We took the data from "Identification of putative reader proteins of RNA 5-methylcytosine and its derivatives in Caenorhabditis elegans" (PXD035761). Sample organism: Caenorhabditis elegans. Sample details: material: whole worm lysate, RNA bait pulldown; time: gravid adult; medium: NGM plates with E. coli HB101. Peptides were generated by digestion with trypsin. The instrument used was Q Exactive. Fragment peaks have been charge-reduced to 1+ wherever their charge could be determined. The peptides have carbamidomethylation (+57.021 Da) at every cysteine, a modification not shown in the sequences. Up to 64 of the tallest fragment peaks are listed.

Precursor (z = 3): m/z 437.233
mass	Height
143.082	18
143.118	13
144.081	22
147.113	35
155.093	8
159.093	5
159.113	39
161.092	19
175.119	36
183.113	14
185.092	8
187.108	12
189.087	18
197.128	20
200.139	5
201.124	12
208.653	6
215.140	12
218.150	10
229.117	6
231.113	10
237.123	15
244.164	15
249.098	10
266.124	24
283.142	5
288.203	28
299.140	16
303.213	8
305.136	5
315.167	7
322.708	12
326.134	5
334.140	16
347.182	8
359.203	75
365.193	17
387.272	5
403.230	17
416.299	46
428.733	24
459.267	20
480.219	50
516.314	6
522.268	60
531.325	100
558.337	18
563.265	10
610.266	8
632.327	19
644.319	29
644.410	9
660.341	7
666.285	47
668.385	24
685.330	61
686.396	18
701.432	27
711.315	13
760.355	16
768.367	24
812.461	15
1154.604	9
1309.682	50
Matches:
* HQVDEGLDLRK	99%
Mods: none | Bond coverage: 9 of 10 | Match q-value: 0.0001 | Protein: Cullin-associated NEDD8-dissociated protein 1 (cand-1, G5ED41) | Protein positions: 1113-1123 | Order not shown by the fragments: H1-Q2
Identified fragments:
147.113,y(1)+
200.139,y(3)-NH3++
208.653,y(3)++
249.098,b(2)-NH3+
266.124,b(2)+
303.213,y(2)+
305.136,b(5)++
322.708,y(5)++
347.182,b(3)-H2O+
365.193,b(3)+
416.299,y(3)+
480.219,b(4)+
531.325,y(4)+
644.410,y(5)+
666.285,b(6)+
701.432,y(6)+
812.461,y(7)-H2O+
1309.682,precursor+